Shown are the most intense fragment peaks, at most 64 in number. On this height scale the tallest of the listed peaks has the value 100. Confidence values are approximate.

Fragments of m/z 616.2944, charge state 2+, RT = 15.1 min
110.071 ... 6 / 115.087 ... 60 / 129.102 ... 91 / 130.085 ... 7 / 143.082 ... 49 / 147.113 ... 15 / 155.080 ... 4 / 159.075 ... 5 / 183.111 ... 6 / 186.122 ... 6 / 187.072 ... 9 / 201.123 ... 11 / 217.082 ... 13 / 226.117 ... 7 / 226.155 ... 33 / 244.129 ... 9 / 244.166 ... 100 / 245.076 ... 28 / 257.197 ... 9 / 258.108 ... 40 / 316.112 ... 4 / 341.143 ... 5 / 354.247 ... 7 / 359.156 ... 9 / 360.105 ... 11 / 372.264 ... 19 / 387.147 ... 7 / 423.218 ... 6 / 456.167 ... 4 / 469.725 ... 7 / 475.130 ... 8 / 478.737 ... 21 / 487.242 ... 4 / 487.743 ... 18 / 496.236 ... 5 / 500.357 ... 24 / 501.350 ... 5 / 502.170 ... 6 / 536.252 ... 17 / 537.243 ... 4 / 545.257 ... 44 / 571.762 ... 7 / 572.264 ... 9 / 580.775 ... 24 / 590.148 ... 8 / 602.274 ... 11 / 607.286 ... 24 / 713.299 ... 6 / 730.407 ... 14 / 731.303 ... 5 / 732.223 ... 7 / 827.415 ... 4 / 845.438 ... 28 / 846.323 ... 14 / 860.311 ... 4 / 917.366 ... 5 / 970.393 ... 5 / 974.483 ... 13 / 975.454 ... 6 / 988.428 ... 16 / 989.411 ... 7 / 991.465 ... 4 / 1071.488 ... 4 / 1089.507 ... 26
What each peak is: 147.113 (y1), 244.166 (y2), 372.264 (y3), 500.357 (y4), 730.407 (y6), 845.438 (y7), 423.218 (y7++), 974.483 (y8), 487.743 (y8++), 1089.507 (y9), 545.257 (y9++), 580.775 (y10++), 143.082 (b2), 258.108 (b3), 387.147 (b4), 732.223 (b7), 988.428 (b9), 129.102 (y1-H2O), 130.085 (y1-NH3), 226.155 (y2-H2O), 354.247 (y3-H2O), 827.415 (y7-H2O), 478.737 (y8-H2O++), 1071.488 (y9-H2O), 536.252 (y9-H2O++), 571.762 (y10-H2O++), 572.264 (y10-NH3++), 115.087 (a2), 359.156 (a4), 607.286 (precursor-H2O++), 159.075 (internal AD-CO), 187.072 (internal AD), 217.082 (internal DE-CO), 244.129 (internal DK), 245.076 (internal DE), 257.197 (internal KK), 316.112 (internal ADE), 360.105 (internal DED), 475.130 (internal DEDD)
Proposed sequence: AADEDDDKKPK
P(correct): 99%
Monoisotopic mass: 1230.5728 Da | Precursor mass error: +1.2 ppm | Share of listed intensity explained: 84% | Bond coverage: 9 of 10 | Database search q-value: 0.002 | Cleavage: one end was not made by the enzyme

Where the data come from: Protease: trypsin. MS2 spectra: HCD, acquired on Q Exactive.